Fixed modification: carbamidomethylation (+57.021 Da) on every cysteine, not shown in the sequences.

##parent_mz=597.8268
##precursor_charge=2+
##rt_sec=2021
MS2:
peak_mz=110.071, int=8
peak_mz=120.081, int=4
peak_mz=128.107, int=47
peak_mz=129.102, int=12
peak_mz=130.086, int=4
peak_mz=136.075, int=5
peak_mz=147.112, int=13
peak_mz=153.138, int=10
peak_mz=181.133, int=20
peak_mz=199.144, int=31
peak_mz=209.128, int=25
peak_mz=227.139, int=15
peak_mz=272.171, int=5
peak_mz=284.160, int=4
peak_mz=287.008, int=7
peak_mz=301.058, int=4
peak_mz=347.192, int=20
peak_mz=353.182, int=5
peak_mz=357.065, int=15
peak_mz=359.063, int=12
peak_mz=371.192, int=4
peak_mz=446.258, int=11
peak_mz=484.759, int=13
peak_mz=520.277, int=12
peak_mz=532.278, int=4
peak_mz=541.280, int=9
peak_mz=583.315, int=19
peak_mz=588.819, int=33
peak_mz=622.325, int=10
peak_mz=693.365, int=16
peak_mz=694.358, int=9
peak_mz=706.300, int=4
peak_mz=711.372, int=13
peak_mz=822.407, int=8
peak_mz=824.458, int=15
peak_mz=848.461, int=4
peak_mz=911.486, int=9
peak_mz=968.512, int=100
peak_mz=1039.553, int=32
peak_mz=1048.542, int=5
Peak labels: 147.112 -> y1, 347.192 -> y3, 446.258 -> y4, 583.315 -> y5, 711.372 -> y6, 824.458 -> y7, 911.486 -> y8, 968.512 -> y9, 484.759 -> y9++, 1039.553 -> y10, 520.277 -> y10++, 227.139 -> b2, 284.160 -> b3, 371.192 -> b4, 848.461 -> b8, 1048.542 -> b10, 129.102 -> y1-H2O, 130.086 -> y1-NH3, 693.365 -> y6-H2O, 694.358 -> y6-NH3, 209.128 -> b2-H2O, 353.182 -> b4-H2O, 128.107 -> a1, 199.144 -> a2, 588.819 -> precursor-H2O++, 110.071 -> imm. H
Leading candidate: (+42.01)-LAGSLQHVAEK
Estimated confidence: secure, 99%
Next best: none
PTMs: acetylation on the N-terminus
Formula: C52H87N15O17
Calculated monoisotopic mass: 1193.6404 Da
Explained intensity: 80%
Backbone bonds with an ion: 9 of 10
Source protein: C-type lectin domain family 1 member A (CLEC1A, Q8NC01)
Taxon: Homo sapiens
Measured neutral mass: 1193.639 Da

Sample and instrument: Source organism: Homo sapiens. Proteins were digested with trypsin. The fragmentation method was HCD.